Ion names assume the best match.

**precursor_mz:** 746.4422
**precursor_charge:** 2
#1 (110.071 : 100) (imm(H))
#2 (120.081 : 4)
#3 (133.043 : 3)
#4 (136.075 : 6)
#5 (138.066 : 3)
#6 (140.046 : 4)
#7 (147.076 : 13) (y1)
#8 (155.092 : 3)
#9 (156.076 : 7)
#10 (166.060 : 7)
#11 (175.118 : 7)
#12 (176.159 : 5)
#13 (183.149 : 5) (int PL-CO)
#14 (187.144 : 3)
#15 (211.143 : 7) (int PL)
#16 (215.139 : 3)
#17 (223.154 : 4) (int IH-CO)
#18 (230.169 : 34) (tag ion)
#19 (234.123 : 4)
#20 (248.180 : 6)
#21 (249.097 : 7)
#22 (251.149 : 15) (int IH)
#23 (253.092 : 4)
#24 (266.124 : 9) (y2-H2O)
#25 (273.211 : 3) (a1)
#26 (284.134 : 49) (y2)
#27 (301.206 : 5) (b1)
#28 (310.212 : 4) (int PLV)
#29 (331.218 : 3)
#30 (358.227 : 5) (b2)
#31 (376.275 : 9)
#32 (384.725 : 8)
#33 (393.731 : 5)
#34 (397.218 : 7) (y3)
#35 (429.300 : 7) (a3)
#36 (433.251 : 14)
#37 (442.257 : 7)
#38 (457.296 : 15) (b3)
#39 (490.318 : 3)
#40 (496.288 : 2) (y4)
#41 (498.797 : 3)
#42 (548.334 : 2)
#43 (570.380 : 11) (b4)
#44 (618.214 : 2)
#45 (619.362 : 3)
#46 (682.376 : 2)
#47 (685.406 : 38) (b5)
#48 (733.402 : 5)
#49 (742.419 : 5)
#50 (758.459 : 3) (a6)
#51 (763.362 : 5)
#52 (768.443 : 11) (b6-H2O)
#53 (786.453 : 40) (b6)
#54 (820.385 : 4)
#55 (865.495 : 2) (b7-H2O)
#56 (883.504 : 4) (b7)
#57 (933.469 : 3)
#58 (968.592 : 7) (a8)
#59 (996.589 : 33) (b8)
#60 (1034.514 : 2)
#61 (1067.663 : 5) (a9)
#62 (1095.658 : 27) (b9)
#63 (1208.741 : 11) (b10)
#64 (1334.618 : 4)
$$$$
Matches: {"[TMT6plex]-AGVIDTPLVIHQ": "99%"}
Modified residues: a TMT 6/10/11-plex tag on the N-terminus
Backbone bonds with an ion: 11 of 11
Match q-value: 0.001
Protein match: Myosin motor domain-containing protein (NEMVEDRAFT_v1g4553, A7RUF9)
Measured neutral mass: 1490.870 Da
Peptide ends: one end was not made by the enzyme

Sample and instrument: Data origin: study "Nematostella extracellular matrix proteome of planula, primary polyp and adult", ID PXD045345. Organism: Nematostella vectensis. Sample details: material: decellularized mesoglea (extracellular matrix). Proteins were subjected to digestion with trypsin. The experiment used Q Exactive as its mass spectrometer.